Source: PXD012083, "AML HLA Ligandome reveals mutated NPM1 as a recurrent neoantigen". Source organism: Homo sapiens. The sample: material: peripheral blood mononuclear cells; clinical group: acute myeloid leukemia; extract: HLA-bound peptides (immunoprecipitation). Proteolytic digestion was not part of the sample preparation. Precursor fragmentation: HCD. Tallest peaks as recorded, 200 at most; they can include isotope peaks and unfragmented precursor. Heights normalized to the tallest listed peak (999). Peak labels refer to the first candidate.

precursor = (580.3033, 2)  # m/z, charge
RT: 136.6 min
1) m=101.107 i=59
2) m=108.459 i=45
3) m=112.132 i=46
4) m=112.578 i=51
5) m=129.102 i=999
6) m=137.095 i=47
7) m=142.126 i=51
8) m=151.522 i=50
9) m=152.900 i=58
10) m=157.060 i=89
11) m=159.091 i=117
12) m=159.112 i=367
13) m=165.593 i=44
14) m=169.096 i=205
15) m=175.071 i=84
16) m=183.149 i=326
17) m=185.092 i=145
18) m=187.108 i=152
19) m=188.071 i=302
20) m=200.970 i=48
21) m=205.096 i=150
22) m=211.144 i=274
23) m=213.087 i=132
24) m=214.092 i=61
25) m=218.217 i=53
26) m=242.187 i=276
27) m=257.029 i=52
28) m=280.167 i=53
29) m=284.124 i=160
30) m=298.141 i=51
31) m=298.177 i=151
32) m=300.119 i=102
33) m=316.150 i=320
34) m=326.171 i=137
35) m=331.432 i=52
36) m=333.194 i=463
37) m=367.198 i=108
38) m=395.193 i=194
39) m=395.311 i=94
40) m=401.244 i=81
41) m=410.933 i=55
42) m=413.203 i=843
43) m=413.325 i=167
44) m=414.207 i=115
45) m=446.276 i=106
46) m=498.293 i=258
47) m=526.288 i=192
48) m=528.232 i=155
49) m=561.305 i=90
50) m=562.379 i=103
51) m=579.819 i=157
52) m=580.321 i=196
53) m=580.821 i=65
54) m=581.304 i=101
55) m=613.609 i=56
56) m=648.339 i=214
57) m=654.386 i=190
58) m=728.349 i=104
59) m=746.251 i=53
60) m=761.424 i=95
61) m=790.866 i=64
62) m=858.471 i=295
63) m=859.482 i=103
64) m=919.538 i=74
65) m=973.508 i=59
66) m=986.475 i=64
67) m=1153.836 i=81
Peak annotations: int SDPL 413.203, y2+ 333.194, a2+ 159.112, int LSD 316.150, y7+ 858.471, y5+ 648.339, b2-H2O+ 169.096, int PLSDL 526.288, int PLSDLK 654.386, b3-H2O+ 284.124, b2+ 187.108, int PLS 298.177, y1+ 205.096, int DPL 326.171, imm W 159.091, int SDPL iso1 414.207, y3+ 446.276, y7+ iso1 859.482, int SDP 300.119, y6+ 761.424, y4+ 561.305, y8+ 973.508, imm K 101.107, int PLS-H2O 280.167, int LSD-H2O 298.141
Sequence: VSDPLSDLKW - 99%
Formula: C53H82N12O17; Bond coverage: 8 of 9; Protein: Serine/threonine-protein phosphatase 2A 56 kDa regulatory subunit gamma isoform (PPP2R5C, Q13362); Protein's organism: Homo sapiens; Precursor neutral mass: 1158.592 Da; Order taken from the database: V1-S2